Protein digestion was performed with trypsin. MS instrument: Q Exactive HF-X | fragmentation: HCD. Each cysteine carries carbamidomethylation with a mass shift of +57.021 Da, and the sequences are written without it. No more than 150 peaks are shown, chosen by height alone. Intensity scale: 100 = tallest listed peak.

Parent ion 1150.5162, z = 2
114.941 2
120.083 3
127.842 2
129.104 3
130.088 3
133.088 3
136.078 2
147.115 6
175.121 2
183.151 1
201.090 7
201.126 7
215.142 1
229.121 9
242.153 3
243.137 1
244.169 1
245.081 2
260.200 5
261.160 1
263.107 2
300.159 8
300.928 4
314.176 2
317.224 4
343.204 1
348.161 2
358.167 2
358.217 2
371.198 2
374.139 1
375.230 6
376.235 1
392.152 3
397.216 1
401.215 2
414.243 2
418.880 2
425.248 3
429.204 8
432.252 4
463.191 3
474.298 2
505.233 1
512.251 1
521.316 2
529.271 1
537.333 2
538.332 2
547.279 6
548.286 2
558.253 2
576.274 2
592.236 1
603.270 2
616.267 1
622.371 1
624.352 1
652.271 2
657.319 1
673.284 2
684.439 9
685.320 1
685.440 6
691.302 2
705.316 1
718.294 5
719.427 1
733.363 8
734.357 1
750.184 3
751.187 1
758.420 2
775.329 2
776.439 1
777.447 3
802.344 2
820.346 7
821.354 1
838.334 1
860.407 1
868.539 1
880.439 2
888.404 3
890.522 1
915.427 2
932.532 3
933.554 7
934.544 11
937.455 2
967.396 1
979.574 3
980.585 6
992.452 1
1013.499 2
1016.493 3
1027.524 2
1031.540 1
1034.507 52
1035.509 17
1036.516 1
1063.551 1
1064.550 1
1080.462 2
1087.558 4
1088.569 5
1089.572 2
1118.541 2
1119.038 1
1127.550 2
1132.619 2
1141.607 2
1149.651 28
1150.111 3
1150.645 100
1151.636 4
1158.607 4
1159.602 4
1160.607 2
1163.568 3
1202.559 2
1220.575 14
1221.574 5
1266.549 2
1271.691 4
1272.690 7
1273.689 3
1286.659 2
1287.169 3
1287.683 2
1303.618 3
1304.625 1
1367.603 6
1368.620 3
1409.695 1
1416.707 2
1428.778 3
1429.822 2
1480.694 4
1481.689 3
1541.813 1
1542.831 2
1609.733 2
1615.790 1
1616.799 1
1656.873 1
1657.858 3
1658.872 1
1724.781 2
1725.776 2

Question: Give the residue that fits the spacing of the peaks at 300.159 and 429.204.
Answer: Taking the difference yields 129.045, in agreement with glutamate (E), residue mass 129.043.

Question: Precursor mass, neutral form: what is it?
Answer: That works out to 2299.018 Da: (m/z − 1.00728) × 2.

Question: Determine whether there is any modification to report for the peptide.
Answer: Yep: oxidation on M9.

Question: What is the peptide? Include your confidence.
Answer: DIAEFDELM[+15.9949]GEPGFWDDGIK (strong)

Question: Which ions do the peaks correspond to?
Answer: 120.083 = Imm-F; 129.104 = y1-H2O+; 130.088 = y1-NH3+; 147.115 = y1+; 201.090 = int AE; 201.126 = a2+; 215.142 = int EL-CO; 229.121 = b2+; 243.137 = int EL; 245.081 = int DE; 260.200 = y2+; 263.107 = int FD; 300.159 = b3+; 314.176 = int IAE; 317.224 = y3+; 348.161 = int AEF; 358.167 = int DEL; 374.139 = int EFD-H2O; 392.152 = int EFD; 414.243 = y4-H2O+; 429.204 = b4+; 432.252 = y4+; 463.191 = int AEFD; 505.233 = int FDEL; 529.271 = y5-H2O+; 547.279 = y5+; 548.286 = y5+ iso1; 576.274 = b5+; 691.302 = b6+; 718.294 = int PGFWDD; 733.363 = y6+; 820.346 = b7+; 821.354 = b7+ iso1; 880.439 = y7+; 915.427 = b8-H2O+; 937.455 = y8+; 1016.493 = y9-H2O+; 1034.507 = y9+; 1035.509 = y9+ iso1; 1036.516 = y9+ iso2; 1080.462 = b9+; 1202.559 = y11-H2O+; 1220.575 = y11+; 1221.574 = y11+ iso1; 1303.618 = y12-CH4SO+; 1304.625 = y12-CH4SO+ iso1; 1367.603 = y12+; 1480.694 = y13+; 1481.689 = y13+ iso1; 1609.733 = y14+; 1724.781 = y15+; 1725.776 = y15+ iso1

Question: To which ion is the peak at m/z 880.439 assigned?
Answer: m/z 880.439 is assigned as y7+, that is, the last 7 residues (FWDDGIK), charge 1+.

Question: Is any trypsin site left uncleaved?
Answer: It has none.

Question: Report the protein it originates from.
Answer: Peptide chain release factor 2 (prfB, A0AAW9K2R8, Carnobacterium maltaromaticum), residues 32 to 51.